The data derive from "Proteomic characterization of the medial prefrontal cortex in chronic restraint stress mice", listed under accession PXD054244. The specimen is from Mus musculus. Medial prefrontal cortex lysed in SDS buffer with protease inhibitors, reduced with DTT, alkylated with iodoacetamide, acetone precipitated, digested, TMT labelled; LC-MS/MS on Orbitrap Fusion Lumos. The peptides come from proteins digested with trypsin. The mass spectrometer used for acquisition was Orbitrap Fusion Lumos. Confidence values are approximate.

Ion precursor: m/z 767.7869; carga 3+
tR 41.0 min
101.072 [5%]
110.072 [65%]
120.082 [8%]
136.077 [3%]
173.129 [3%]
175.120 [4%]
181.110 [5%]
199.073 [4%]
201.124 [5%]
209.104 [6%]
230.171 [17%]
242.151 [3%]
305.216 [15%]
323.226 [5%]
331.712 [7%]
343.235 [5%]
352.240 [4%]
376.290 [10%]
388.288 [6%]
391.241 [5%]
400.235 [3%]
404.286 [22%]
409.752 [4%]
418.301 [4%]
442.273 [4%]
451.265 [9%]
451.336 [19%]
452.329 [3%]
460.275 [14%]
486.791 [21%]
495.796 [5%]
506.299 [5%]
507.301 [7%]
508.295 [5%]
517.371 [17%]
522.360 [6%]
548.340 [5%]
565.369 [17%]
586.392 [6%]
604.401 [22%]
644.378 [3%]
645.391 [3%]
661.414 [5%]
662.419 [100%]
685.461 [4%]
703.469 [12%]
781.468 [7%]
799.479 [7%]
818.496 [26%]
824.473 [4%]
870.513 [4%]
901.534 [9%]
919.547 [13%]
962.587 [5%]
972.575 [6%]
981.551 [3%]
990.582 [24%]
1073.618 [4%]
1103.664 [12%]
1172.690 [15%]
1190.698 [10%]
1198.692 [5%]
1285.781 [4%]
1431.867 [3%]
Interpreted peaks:
| m/z | ion |
|---|---|
| 565.37 | y2 |
| 662.42 | y3 |
| 331.71 | y3++ |
| 799.48 | y4 |
| 870.51 | y5 |
| 1198.69 | y8 |
| 404.29 | b1 |
| 517.37 | b2 |
| 604.40 | b3 |
| 703.47 | b4 |
| 818.50 | b5 |
| 919.55 | b6 |
| 990.58 | b7 |
| 1103.66 | b8 |
| 1190.70 | b9 |
| 548.34 | y2-NH3 |
| 645.39 | y3-NH3 |
| 781.47 | y4-H2O |
| 981.55 | y6-NH3 |
| 586.39 | b3-H2O |
| 685.46 | b4-H2O |
| 901.53 | b6-H2O |
| 972.58 | b7-H2O |
| 1172.69 | b9-H2O |
| 1285.78 | b10-H2O |
| 376.29 | a1 |
| 962.59 | a7 |
| 173.13 | internal-LS-CO |
| 181.11 | internal-AH-CO |
| 201.12 | internal-LS |
| 209.10 | internal-AH |
| 242.15 | internal-IQ |
| 101.07 | Imm-Q |
| 110.07 | Imm-H |
| 305.22 | tag ion |
ID: [+304.2071]-VLSVDTALSIQAHPNK[+304.2071] (confidence 0.99)
Modified residues: a TMTpro tag on the N-terminus and a TMTpro tag on K16; Chemical formula: C90[13C]14H175N23[15N]4O30; Explained intensity: 72%; Taxon: Mus musculus; Precursor neutral mass: 2300.339 Da